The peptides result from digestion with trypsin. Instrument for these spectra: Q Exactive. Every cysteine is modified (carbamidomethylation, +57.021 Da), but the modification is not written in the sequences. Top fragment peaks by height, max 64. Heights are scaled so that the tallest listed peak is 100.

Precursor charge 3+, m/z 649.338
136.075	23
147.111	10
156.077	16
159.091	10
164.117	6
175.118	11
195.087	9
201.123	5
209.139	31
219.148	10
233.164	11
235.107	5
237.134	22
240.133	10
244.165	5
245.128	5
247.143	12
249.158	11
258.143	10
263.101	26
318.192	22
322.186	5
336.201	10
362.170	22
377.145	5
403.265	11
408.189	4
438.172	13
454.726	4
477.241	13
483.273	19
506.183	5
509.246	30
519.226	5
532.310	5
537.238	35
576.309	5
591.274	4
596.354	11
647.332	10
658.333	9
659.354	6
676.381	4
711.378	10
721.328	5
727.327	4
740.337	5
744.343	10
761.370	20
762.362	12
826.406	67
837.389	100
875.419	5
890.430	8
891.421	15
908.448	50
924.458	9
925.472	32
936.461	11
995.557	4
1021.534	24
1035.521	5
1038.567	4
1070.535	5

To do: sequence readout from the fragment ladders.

The precursor has m/z 649.338 and charge 3+, which gives a neutral mass of 1944.992 Da.

y ladder from the C-terminus, baseline water + proton = 19.018:
y1 147.111: +128.093 = K
y3 403.265: +256.154 = tentatively K + Q, order unknown
y4 532.310: +129.045 = E
y5 647.332: +115.022 = D
y6 761.370: +114.038 = N
y7 908.448: +147.078 = F
y8 1021.534: +113.086 = L/I
MH+ exceeds the last y ion by 924.47, corresponding to a gap of unknown composition

b series, read from the N-terminus, starting from a proton (1.007):
b2 237.134: +236.127 = tentatively H + V, order unknown
b3 336.201: +99.067 = V
b4 483.273: +147.072 = F
b5 596.354: +113.081 = L/I
b6 711.378: +115.024 = D
b7 826.406: +115.028 = D
b8 925.472: +99.066 = V
b9 1038.567: +113.095 = L/I

These singly charged ions give only part of the sequence: [236.127]VFLDDVLFNDE[256.154]K. L stands for leucine or isoleucine, which have the same mass.

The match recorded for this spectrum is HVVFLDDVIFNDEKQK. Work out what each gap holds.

- HV: calculated 236.127, observed 236.127
- KQ: calculated 256.154, observed 256.154
The whole peptide comes to 1944.995 Da, against 1944.992 measured.

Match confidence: almost certain
Peak annotations: {"147.111": "y1", "209.139": "a2", "219.148": "VF-CO internal", "237.134": "b2", "247.143": "VF internal", "258.143": "y2-NH3", "318.192": "b3-H2O", "336.201": "b3", "377.145": "FND internal", "403.265": "y3", "454.726": "y7²⁺", "483.273": "b4", "506.183": "FNDE internal", "532.310": "y4", "596.354": "b5", "647.332": "y5", "711.378": "b6", "744.343": "y6-NH3", "761.370": "y6", "826.406": "b7", "890.430": "y7-H2O", "891.421": "y7-NH3", "908.448": "y7", "925.472": "b8", "1021.534": "y8", "1038.567": "b9"}